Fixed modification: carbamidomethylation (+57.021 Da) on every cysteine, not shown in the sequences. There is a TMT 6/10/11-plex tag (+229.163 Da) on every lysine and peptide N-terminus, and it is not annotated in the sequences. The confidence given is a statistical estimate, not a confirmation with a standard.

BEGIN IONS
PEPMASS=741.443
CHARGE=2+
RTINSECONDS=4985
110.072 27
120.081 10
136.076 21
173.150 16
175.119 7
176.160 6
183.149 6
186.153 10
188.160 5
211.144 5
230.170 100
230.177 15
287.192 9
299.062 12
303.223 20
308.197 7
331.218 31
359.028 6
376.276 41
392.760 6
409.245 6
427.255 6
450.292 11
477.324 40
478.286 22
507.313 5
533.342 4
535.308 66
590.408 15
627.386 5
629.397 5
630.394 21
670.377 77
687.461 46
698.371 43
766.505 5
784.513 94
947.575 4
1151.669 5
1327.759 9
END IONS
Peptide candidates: {"TFGYPPLTK": 0.99}
Modifications: only the fixed ones
Elemental formula: C66[13C]8H114N12[15N]2O17
From protein: Kynurenine--oxoglutarate transaminase 1 (KYAT1, Q16773)
Order not shown by the fragments: none
Ion assignments: 120.081 (imm. F), 136.076 (imm. Y), 183.149 (internal-PL-CO), 211.144 (internal-PL), 230.170 (cleaved tag), 303.223 (a1), 308.197 (internal-PPL), 331.218 (b1), 376.276 (y1), 392.760 (y5++), 409.245 (internal-PPLT), 450.292 (a2), 477.324 (y2), 478.286 (b2), 507.313 (a3), 535.308 (b3), 590.408 (y3), 670.377 (a4), 687.461 (y4), 698.371 (b4), 766.505 (y5-H2O), 784.513 (y5), 947.575 (y6), 1151.669 (y8)

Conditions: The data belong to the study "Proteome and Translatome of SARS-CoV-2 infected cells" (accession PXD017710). The sample was obtained from Homo sapiens. Conditions of this sample: run type: fraction series; material: cells; fraction: 7. Proteins were digested with trypsin. Instrument: Q Exactive HF (fragmentation by HCD).